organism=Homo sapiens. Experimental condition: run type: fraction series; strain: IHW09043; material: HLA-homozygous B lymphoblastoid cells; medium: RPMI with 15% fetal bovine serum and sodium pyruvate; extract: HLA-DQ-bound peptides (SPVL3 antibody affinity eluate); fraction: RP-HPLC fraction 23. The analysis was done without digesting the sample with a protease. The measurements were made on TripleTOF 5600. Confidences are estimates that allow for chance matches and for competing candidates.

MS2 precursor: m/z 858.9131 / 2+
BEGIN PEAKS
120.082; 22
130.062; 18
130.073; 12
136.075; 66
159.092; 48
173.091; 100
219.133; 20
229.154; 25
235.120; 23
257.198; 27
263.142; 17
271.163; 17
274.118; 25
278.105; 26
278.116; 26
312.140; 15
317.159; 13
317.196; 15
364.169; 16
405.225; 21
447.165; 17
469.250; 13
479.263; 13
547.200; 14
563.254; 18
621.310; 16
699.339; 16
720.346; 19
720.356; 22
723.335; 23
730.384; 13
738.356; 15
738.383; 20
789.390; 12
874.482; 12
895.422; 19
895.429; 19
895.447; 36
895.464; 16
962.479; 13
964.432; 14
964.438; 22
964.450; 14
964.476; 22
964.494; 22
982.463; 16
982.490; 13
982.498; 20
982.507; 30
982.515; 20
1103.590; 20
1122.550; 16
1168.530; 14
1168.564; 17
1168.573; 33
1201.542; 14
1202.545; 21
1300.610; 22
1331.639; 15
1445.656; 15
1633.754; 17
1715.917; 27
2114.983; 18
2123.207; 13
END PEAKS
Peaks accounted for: 173.091 is y2, 895.447 is b9, 982.463 is b10, 1168.564 is b11, 1331.639 is b12, 1445.656 is b13, 723.335 is b13++, 364.169 is b3-H2O, 964.476 is b10-H2O, 405.225 is int(PHGI), 563.254 is int(WYNV), 120.082 is imm(F), 136.075 is imm(Y), 159.092 is imm(W)
Rank 1: FPHGITNGASWYNVPG
Est. probability: 0.90
Close rivals: -
Formula: C80H109N21O22; Precursor error: +3.5 ppm; Observed mass: 1715.812 Da; Residues whose order the peaks leave open: F1-A9, P15-G16